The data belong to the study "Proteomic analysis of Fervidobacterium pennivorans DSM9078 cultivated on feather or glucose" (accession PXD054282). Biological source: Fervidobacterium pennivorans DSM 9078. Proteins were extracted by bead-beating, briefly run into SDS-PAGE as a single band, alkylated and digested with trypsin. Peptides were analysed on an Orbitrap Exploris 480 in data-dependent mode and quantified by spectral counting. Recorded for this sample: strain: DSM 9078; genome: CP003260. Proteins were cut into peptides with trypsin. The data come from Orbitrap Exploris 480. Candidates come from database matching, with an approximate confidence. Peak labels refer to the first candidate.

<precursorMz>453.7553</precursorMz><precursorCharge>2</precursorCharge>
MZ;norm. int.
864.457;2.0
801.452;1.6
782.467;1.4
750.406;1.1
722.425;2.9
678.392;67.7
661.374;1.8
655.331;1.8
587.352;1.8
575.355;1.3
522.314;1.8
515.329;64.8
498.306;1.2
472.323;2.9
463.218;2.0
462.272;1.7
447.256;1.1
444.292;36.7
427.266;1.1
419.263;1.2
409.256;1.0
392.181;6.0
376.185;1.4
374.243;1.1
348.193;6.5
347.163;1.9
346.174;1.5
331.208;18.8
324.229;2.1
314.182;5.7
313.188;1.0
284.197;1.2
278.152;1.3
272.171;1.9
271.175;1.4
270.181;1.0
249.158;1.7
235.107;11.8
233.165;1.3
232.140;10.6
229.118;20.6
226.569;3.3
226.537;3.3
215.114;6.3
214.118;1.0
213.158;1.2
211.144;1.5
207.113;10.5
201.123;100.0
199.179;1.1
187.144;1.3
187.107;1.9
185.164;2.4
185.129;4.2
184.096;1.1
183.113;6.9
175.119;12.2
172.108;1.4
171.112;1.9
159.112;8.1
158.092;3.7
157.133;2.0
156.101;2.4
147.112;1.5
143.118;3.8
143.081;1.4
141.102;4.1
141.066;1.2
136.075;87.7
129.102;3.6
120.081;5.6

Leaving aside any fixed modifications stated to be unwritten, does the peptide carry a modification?
Nope.

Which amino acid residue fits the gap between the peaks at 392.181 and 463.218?
The gap equals 71.037 and corresponds to alanine (A), which has a residue mass of 71.037.

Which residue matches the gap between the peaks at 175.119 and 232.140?
Delta = 57.021; match: glycine (G) (residue mass 57.021).

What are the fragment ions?
| m/z | ion |
|---|---|
| 175.119 | y1 |
| 232.140 | y2 |
| 331.208 | y3 |
| 444.292 | y4 |
| 515.329 | y5 |
| 678.392 | y6 |
| 229.118 | b2 |
| 392.181 | b3 |
| 463.218 | b4 |
| 158.092 | y1-NH3 |
| 215.114 | y2-NH3 |
| 314.182 | y3-NH3 |
| 427.266 | y4-NH3 |
| 498.306 | y5-NH3 |
| 201.123 | a2 |
| 157.133 | int(AL-CO) |
| 185.129 | int(AL) |
| 185.164 | int(LV-CO) |
| 207.113 | int(YA-CO) |
| 213.158 | int(LV) |
| 235.107 | int(YA) |
| 270.181 | int(LVG) |
| 284.197 | int(ALV) |
| 348.193 | int(LYA) |
| 447.256 | int(YALV) |
| 136.075 | Imm-Y |

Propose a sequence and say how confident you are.
DLYALVGR
Posterior probability: 0.99
Not ruled out: none

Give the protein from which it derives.
5'-nucleotidase/2',3'-cyclic phosphodiesterase-like hydrolase (Ferpe_1001, H9UC67), residues 383 to 390.

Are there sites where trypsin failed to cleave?
There are none.

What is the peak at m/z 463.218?
The ion observed at m/z 463.218 is b4. It represents the first 4 residues (DLYA), charge 1+.

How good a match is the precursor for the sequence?
The theoretical value, m/z 453.7558, yields a relative error of -1.1 ppm.